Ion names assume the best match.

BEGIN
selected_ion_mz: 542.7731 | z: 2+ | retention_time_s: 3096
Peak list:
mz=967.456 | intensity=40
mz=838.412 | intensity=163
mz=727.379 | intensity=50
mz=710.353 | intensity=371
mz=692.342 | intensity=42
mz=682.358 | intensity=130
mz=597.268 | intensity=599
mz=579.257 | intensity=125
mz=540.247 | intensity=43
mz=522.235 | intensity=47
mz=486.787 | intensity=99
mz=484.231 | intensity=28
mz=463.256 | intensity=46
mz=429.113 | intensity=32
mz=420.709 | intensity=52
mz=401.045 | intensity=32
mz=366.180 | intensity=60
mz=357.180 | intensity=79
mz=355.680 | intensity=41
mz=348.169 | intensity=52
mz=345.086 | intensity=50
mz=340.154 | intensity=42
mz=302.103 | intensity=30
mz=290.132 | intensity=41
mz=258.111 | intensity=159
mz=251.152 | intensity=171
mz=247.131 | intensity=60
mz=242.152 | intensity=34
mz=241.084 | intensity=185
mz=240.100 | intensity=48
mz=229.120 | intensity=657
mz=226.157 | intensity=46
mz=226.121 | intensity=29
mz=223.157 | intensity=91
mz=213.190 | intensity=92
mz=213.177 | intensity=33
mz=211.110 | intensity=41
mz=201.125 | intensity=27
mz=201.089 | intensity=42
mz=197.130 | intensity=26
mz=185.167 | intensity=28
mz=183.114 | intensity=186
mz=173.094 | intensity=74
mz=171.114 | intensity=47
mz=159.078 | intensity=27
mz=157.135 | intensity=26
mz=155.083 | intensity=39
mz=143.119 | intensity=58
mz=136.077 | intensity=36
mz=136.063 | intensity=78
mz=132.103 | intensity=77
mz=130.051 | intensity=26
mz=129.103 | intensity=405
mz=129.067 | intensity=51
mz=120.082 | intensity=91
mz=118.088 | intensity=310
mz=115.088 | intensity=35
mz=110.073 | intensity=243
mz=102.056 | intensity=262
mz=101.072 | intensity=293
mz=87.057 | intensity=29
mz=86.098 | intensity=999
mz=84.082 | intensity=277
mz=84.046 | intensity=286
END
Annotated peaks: 118.088 is y1 | 247.131 is y2 | 251.152 is b2 | 366.180 is b3 | 540.247 is b5 | 597.268 is b6 | 710.353 is b7 | 355.680 is b7++ | 838.412 is b8 | 967.456 is b9 | 484.231 is b9++ | 229.120 is y2-H2O | 357.180 is y3-H2O | 348.169 is b3-H2O | 522.235 is b5-H2O | 579.257 is b6-H2O | 290.132 is b6-H2O++ | 692.342 is b7-H2O | 223.157 is a2 | 682.358 is a7 | 143.119 is internal GL-CO | 171.114 is internal GL | 240.100 is internal QE-H2O | 242.152 is internal LQ | 258.111 is internal QE | 84.046 is E-H2O immonium | 86.098 is L/I immonium | 101.072 is Q immonium | 102.056 is E immonium | 110.073 is H immonium
Rank 1: HLDSSGLQEV
Chance of being right: 0.99
Molecular formula: C45H73N13O18; Error: +11.0 ppm; Intensity explained: 70%; Cleavages seen: 7 of 9; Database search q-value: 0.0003; Protein: M-phase inducer phosphatase 3 (CDC25C, P30307); Protein positions: 98-107; Precursor neutral mass: 1083.532 Da

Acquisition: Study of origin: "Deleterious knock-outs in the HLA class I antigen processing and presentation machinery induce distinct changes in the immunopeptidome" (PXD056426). Organism of origin: Homo sapiens. Conditions of this sample: strain: HAP1; material: cultured cells; extract: HLA class I immunopeptides (W6/32 immunoprecipitation). Protease treatment was omitted before the peptides were measured. Precursors were fragmented using HCD; instrument: Q Exactive HF.